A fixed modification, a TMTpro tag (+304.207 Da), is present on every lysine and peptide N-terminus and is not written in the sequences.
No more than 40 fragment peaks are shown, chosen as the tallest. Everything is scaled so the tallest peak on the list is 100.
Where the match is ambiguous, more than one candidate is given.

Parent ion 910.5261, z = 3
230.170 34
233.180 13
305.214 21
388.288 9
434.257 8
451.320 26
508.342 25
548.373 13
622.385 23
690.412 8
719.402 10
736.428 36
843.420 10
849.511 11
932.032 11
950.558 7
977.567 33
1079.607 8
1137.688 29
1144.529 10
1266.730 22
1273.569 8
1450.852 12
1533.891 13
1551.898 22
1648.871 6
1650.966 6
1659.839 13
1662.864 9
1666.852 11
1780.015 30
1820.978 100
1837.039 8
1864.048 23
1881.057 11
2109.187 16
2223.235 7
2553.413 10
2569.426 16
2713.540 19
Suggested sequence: ERKDEIATVETINNGK, 0.99
Mods: only the fixed ones
Formula: C99[13C]21H204N26[15N]6O38
Calculated monoisotopic mass: 2728.5541 Da
Precursor mass error: +0.9 ppm
Measured neutral mass: 2728.556 Da
Peaks accounted for:
305.214,cleaved tag
434.257,b1
451.320,y1
508.342,y2
622.385,y3
690.412,b6^2
719.402,y4-NH3
736.428,y4
849.511,y5
932.032,b11-H2O^2
950.558,y6
1079.607,y7
1137.688,b4
1266.730,b5
1450.852,b7
1533.891,b8-H2O
1551.898,b8
1650.966,b9
1780.015,b10
1881.057,b11

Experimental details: In terms of species, the sample is from Mus musculus. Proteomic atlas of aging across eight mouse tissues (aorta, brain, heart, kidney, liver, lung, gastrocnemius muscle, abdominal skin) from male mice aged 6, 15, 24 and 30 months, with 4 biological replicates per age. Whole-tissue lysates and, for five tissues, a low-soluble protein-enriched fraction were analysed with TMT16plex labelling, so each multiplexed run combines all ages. The sample: strain: C57BL/6J; genotype: wild type; mixed in run: ages 6, 15, 24 and 30 months. Enzyme: trypsin. Instrument = Orbitrap Fusion Lumos.